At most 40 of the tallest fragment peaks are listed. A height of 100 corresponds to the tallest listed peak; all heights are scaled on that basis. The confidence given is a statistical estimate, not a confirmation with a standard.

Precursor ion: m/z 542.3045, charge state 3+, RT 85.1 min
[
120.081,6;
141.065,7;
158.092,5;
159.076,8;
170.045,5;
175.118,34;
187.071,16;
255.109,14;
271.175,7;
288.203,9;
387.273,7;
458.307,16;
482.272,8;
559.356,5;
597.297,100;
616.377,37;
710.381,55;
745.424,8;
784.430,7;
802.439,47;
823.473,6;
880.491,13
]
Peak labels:
175.12,y1 +R
288.20,y2 +I
387.27,y3 +V
458.31,y4 +A
559.36,y5 +T
616.38,y6 +G
745.42,y7 +E
802.44,y8 +G
482.27,b4
597.30,b5 +D
710.38,b6 +I
823.47,b7 +L
880.49,b8 +G
158.09,y1-17
271.18,y2-17
784.43,y8-18
255.11,b2-17
141.07,int. GT-18
159.08,int. GT
187.07,int. GE
Suggested sequence: DRPLDILGEGTAVIR (confidence 99%)
Modified residues: none; Theoretical neutral mass: 1623.8944 Da; Precursor error: -1.7 ppm; Cleavages seen: 11 of 14; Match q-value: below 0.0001; Neutral mass: 1623.892 Da; Residues whose order the peaks leave open: D1-L4

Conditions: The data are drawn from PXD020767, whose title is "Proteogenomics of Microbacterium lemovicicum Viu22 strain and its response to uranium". Sample: Microbacterium sp. LEw-1055. Sample conditions: strain: Viu22. The digest was prepared with trypsin. Instrument used: Q Exactive HF.